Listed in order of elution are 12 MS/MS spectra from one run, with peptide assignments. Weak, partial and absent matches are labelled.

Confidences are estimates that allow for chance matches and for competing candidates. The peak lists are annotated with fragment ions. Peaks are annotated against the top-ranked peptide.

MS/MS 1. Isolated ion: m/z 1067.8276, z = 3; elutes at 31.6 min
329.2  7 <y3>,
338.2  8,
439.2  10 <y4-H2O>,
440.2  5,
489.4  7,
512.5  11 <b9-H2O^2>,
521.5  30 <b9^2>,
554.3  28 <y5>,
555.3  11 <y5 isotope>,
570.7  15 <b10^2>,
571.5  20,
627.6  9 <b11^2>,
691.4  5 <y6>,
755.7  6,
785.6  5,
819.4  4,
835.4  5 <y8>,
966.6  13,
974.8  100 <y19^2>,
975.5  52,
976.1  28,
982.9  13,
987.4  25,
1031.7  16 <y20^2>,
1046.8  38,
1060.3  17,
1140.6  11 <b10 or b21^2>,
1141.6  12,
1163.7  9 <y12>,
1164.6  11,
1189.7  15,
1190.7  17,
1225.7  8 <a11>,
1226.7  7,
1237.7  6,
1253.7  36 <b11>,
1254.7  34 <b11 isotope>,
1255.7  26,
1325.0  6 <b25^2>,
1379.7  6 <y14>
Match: AHREM[Oxidation]LESAVLPPEDMSQ[Deamidated]SGPSGSHPQGPR
Match confidence: 30%
Could also be: something else (70%)

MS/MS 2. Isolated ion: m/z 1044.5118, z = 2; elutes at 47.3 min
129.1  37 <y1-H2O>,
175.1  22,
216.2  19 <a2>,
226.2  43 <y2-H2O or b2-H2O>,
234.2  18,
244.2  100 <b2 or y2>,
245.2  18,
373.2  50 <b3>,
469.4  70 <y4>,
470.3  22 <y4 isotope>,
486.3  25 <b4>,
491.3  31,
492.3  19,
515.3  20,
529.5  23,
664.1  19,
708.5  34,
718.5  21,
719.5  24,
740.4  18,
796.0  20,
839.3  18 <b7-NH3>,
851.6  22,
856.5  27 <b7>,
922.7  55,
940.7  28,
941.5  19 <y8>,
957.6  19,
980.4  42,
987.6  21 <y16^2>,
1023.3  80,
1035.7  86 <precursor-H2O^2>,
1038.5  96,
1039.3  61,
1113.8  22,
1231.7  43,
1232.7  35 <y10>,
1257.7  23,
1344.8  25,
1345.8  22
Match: NEELEQLYQDQ[Deamidated]EVPKPK
Match confidence: 45%
Could also be: NEELEQLYQ[Deamidated]DQEVPKPK (40%); NEELEQ[Deamidated]LYQDQEVPKPK (10%)
Localization is not certain.
Species: Homo sapiens

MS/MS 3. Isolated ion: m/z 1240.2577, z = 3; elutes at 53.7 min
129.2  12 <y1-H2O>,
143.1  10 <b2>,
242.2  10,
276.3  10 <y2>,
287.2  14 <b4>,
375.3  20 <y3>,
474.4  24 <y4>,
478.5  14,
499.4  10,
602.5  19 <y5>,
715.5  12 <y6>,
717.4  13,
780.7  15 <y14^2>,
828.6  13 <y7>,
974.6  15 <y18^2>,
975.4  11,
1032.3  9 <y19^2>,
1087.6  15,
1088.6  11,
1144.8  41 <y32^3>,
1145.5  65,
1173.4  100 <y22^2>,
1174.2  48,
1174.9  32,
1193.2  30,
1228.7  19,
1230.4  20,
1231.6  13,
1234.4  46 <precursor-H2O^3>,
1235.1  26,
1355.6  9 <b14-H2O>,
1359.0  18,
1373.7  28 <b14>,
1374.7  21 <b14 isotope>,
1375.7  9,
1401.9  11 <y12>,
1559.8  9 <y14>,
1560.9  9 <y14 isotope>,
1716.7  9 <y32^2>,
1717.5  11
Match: AAGSPSSSDQDEKLPGQDESTAGTSEQNDILKVVEK as its M+1 isotope
Match confidence: 85%
Could also be: something else (15%)
Monoisotopic mass: 3716.7501 Da; Intensity explained: 55%; Species: Homo sapiens

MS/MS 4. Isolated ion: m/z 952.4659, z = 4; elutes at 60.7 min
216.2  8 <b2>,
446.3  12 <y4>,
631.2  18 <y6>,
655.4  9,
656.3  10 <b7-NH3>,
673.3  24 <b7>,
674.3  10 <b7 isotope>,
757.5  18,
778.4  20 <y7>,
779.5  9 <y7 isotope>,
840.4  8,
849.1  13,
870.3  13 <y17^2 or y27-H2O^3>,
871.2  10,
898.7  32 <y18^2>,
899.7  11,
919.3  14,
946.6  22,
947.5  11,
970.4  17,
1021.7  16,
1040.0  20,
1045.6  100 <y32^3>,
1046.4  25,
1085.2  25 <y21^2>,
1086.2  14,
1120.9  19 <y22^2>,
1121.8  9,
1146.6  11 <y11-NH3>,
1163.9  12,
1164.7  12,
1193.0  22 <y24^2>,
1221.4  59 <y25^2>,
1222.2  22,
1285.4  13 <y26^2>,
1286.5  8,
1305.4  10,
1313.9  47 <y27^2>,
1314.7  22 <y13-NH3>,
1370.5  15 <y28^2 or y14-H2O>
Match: SQASGNQPPSILGQGGSAQNMGPRPGAPSQGLFGQPSSR as its M+1 isotope
Match confidence: 30%
Could also be: SQASGNQPPSILGQGGSAQN[Deamidated]MGPRPGAPSQGLFGQPSSR (25%); SQASGNQPPSILGQGGSAQNMGPRPGAPSQ[Deamidated]GLFGQPSSR (20%); something else (25%)

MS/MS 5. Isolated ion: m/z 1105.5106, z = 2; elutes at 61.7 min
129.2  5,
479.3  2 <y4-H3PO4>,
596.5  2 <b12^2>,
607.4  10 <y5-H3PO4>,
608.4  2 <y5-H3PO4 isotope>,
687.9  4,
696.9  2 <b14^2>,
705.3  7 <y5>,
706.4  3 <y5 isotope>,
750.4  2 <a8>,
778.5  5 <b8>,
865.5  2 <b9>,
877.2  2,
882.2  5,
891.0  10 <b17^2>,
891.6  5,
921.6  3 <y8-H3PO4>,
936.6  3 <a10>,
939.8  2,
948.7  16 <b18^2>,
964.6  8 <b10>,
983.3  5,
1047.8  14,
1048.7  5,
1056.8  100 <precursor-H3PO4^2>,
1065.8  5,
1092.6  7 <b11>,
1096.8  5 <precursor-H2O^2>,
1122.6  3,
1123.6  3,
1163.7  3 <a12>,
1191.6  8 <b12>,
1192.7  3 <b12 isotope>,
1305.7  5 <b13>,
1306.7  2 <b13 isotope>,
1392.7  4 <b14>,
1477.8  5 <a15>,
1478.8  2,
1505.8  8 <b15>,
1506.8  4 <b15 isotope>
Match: GSYRGGSISVQVNSIKFDS[Phospho]E
Match confidence: 95%
Could also be: nothing close
Monoisotopic mass: 2209.0052 Da; Intensity explained: 79%; Species: Homo sapiens

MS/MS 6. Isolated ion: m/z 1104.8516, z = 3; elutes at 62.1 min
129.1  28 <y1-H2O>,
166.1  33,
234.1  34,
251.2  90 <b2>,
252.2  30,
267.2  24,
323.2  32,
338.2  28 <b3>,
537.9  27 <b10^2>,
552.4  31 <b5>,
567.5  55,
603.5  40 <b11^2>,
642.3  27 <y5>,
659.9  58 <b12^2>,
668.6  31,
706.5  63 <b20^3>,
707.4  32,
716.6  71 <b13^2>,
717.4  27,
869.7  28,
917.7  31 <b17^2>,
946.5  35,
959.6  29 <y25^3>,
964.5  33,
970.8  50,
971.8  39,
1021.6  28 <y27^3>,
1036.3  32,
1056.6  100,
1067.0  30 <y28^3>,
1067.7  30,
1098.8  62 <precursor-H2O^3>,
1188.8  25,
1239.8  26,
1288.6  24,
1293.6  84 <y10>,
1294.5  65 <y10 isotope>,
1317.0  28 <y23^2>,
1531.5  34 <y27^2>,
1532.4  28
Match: IHSVDQGAEHMLILSSDGKPFEYDNYSMK as its M+1 isotope
Match confidence: 90%
Could also be: nothing close
Monoisotopic mass: 3310.5275 Da; Intensity explained: 53%; Species: Homo sapiens

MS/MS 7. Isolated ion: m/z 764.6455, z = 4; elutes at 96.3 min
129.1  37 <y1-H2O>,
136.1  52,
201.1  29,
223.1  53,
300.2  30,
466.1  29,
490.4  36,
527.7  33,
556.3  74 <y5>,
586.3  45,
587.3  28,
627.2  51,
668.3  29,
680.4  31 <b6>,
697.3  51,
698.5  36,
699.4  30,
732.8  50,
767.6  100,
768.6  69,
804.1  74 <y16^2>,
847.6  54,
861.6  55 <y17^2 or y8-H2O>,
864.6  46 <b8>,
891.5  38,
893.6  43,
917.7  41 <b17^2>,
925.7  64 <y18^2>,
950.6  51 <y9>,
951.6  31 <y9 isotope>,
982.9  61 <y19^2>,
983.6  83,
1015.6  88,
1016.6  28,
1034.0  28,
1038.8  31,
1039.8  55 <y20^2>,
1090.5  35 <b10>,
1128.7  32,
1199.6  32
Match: MTEFGNLALIDQDAGQEDGVAIPLPGVRK as its M+1 isotope
Match confidence: 90%
Could also be: nothing close
Monoisotopic mass: 3053.5492 Da; Intensity explained: 35%; Species: Homo sapiens

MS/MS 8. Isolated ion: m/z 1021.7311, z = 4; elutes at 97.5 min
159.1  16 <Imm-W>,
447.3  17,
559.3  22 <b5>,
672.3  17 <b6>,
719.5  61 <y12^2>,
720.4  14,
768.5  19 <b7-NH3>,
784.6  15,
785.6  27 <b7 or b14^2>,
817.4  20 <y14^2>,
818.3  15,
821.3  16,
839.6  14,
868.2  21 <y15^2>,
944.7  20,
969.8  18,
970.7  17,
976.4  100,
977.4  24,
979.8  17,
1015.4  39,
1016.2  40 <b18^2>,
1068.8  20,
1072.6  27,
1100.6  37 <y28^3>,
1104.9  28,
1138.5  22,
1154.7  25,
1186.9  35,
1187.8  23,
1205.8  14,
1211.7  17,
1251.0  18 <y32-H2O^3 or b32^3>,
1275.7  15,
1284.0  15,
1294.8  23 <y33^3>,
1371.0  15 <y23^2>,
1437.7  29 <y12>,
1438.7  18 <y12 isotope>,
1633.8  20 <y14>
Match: NSNENLLPGYLKPETMVMMWTPVPNTEM[Oxidation]SWDKEGK as its M+1 isotope
Match confidence: 75%
Could also be: NSNENLLPGYLKPETMVMMWTPVPNTEMSW[Oxidation]DKEGK as its M+1 isotope (10%)
Localization is not certain.
Species: Homo sapiens

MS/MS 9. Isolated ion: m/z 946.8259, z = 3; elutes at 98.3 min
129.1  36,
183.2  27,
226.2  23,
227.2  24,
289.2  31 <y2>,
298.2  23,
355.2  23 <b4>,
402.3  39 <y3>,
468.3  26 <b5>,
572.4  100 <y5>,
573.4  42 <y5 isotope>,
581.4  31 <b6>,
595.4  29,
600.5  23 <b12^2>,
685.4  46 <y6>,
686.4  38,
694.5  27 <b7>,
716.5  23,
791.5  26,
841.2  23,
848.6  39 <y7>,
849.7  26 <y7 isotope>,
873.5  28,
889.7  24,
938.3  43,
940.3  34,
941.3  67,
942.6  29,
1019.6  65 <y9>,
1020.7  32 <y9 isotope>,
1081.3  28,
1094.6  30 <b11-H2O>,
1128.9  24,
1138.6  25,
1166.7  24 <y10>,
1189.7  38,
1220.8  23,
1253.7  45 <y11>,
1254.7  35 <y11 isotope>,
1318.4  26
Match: AVSPLLLTTTN[Deamidated]SSEGLSM[Oxidation]GNYIGLINR
Match confidence: 60%
Could also be: AVSPLLLTTTNSSEGLSM[Oxidation]GNYIGLINR as its M+1 isotope (20%); something else (20%)

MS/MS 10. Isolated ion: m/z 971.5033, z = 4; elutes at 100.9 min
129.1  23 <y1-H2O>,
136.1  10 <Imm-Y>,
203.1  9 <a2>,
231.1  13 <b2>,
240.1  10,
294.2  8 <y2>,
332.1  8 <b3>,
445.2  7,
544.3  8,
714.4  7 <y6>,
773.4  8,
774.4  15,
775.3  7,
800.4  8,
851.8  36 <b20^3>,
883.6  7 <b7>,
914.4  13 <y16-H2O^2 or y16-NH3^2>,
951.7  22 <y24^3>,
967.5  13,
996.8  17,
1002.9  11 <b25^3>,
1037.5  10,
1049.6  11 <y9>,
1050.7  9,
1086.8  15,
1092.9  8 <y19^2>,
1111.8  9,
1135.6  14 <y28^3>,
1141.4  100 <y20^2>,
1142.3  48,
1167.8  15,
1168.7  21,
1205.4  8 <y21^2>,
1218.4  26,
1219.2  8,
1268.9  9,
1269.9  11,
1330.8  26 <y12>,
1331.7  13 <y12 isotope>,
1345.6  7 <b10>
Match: TETFFKEFWEQKPLLIQRDDPALATYYGSLFK as its M+1 isotope
Match confidence: 98%
Could also be: nothing close
Monoisotopic mass: 3880.9716 Da; Intensity explained: 57%; Species: Homo sapiens

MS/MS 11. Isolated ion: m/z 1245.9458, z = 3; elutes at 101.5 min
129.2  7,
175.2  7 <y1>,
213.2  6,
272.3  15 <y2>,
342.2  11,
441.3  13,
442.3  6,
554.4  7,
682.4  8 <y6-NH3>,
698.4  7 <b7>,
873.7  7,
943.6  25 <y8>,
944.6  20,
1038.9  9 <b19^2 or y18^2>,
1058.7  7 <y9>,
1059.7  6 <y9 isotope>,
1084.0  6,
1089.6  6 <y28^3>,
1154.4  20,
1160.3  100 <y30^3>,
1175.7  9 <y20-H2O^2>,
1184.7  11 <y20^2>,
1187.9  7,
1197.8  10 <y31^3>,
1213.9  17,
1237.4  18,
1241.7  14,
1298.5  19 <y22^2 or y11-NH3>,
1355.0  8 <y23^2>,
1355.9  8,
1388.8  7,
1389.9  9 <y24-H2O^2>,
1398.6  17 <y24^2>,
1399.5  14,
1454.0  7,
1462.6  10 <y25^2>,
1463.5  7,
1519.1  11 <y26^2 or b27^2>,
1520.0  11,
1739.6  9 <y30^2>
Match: SGIPDEVLQSILDQYSN[Deamidated]KSESQKEDPFNIAEPR as its M+1 isotope
Match confidence: 50%
Could also be: SGIPDEVLQSILDQYSNKSESQKEDPFNIAEPR as its M+2 isotope (15%); SGIPDEVLQSILDQYSNKSESQ[Deamidated]KEDPFNIAEPR as its M+1 isotope (10%); SGIPDEVLQSILDQ[Deamidated]YSNKSESQKEDPFNIAEPR as its M+1 isotope (10%); something else (15%)
Either deamidation, or the instrument picked a heavier isotope.
Species: Homo sapiens

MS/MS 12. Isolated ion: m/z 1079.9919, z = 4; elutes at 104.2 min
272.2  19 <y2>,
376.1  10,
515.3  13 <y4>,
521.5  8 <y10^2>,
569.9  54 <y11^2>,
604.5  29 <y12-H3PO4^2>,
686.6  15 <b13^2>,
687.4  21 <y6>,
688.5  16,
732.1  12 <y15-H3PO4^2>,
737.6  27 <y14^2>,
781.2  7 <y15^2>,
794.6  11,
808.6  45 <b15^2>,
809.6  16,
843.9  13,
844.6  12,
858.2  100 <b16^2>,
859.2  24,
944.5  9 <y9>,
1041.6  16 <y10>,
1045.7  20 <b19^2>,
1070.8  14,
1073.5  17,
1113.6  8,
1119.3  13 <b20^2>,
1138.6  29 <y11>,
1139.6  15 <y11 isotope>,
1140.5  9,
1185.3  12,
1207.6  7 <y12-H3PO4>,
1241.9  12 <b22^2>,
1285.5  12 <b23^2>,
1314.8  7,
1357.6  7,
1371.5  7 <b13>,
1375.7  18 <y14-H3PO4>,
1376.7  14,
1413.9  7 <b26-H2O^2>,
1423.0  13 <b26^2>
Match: HGAISSGFRLEESPFVPYDFMNSSTSPAS[Phospho]PPGSIGDGWPR
Match confidence: 80%
Could also be: HGAISSGFRLEESPFVPYDFMNSSTS[Phospho]PASPPGSIGDGWPR (5%); something else (15%)
Localization is not certain.
Species: Homo sapiens

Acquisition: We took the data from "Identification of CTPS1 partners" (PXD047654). Species: Homo sapiens. The study asks which proteins associate with the CTP synthetase CTPS1. GFP-tagged CTPS1 or GFP alone was stably expressed in CTPS1-knockout HEK293T cells and pulled down with anti-GFP beads for interactor identification by LC-MS/MS, with four independent samples per bait. The protease used was trypsin. Tandem mass spectra were obtained on Orbitrap Fusion by means of HCD fragmentation. Fragments were measured at unit resolution, so match them within 0.5 m/z.